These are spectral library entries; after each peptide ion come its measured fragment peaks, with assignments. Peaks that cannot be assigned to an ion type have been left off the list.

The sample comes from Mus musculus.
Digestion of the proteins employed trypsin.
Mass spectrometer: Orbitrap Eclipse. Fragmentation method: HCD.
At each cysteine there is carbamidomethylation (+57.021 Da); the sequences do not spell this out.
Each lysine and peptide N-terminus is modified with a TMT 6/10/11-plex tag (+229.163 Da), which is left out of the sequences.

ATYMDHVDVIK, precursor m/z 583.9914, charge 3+
<peaks>
Masse 110.071 Int. 798 Imm-H
Masse 136.076 Int. 30 Imm-Y
Masse 225.098 Int. 58 internal-DH-28
Masse 230.170 Int. 408 tag ion
Masse 253.093 Int. 47 internal-DH
Masse 273.212 Int. 42 a1
Masse 301.207 Int. 86 b1
Masse 376.276 Int. 464 y1
Masse 402.255 Int. 133 b2
Masse 465.721 Int. 32 b6-18^2
Masse 474.726 Int. 176 b6^2
Masse 489.360 Int. 229 y2
Masse 537.323 Int. 57 a3
Masse 565.318 Int. 232 b3
Masse 581.773 Int. 125 b8^2
Masse 588.428 Int. 298 y3
Masse 696.358 Int. 129 b4
Masse 703.455 Int. 325 y4
Masse 802.522 Int. 83 y5
Masse 811.385 Int. 1000 b5
Masse 948.444 Int. 32 b6
</peaks>
Probability: 0.99